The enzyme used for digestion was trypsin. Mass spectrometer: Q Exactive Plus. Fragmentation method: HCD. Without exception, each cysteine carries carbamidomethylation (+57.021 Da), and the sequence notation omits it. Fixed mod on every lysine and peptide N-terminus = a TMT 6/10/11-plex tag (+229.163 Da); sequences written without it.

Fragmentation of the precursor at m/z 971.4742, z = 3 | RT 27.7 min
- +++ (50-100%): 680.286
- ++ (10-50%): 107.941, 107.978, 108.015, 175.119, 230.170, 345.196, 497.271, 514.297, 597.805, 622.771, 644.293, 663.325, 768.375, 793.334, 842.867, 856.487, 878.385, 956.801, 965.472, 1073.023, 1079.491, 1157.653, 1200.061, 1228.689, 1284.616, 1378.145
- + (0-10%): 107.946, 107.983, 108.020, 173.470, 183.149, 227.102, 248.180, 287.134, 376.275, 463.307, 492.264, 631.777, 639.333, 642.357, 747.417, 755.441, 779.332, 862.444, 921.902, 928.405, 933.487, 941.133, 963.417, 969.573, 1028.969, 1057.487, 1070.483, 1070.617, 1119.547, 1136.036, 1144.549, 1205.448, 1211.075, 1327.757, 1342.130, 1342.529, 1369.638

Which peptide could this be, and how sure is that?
{"DFFECCRDPEVASTLTLQPIER": "99%"}

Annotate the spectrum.
175.119 y1, 227.102 int(PE), 230.170 tag ion, 287.134 y2-NH3, 345.196 b1, 492.264 b2, 497.271 y4-NH3, 514.297 y4, 622.771 b7++, 639.333 b3, 642.357 y5, 680.286 b8++, 755.441 y6, 768.375 b4, 793.334 b10++, 842.867 b11++, 856.487 y7, 878.385 b12++, 921.902 b13++, 928.405 b5, 963.417 b14-H2O++, 965.472 precursor-H2O+++, 969.573 y8, 1028.969 b15++, 1070.483 b16-H2O++, 1070.617 y9, 1073.023 y18++, 1079.491 b16++, 1136.036 b17++, 1157.653 y10, 1200.061 b18++, 1211.075 y20++, 1228.689 y11, 1284.616 y21++, 1327.757 y12, 1342.529 b8-NH3

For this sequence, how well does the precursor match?
From the calculated m/z, 971.4755, an error of -1.4 ppm follows.

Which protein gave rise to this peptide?
Uroporphyrinogen decarboxylase (CTHT_0053660, G0SBI1, Chaetomium thermophilum), residues 49 to 70.

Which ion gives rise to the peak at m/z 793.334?
m/z 793.334 corresponds to b10++, i.e. the first 10 residues (DFFECCRDPE), charge 2+.

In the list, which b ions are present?
b1, b2, b3, b4, b5, b7, b8, b10, b11, b12, b13, b15, b16, b17 and b18.